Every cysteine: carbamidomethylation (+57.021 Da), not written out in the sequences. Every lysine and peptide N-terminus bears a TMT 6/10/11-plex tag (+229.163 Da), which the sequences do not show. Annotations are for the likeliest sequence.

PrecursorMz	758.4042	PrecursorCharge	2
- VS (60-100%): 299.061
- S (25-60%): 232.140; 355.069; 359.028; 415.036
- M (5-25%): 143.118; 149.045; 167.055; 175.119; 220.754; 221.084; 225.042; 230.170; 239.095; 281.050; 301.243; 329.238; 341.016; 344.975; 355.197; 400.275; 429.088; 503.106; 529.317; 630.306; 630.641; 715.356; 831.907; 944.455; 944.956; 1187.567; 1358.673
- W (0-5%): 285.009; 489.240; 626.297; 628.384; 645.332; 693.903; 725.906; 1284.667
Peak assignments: [(175.12, "y1"), (230.17, "intact tag"), (232.14, "y2"), (301.24, "a1"), (329.24, "b1"), (400.28, "b2"), (529.32, "b3"), (628.38, "b4"), (645.33, "y7"), (1187.57, "y12"), (1284.67, "b11")]
Peptide candidates:
1. VAEVNEAGGIDGR (90%)
Calculated mass: 1514.7892 Da
Precursor mass error: +3.1 ppm
Bond coverage: 7 of 12
Precursor neutral mass: 1514.794 Da
Order not shown by the fragments: N5-E6, A7-D11

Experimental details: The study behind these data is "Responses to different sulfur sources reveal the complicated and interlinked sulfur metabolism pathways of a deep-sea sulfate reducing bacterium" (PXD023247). This sample is of Oceanidesulfovibrio marinus origin. Conditions of this sample: run type: fraction series; strain: CS1; material: cells. Protease: trypsin. Acquisition details: instrument Q Exactive Plus, fragmentation HCD.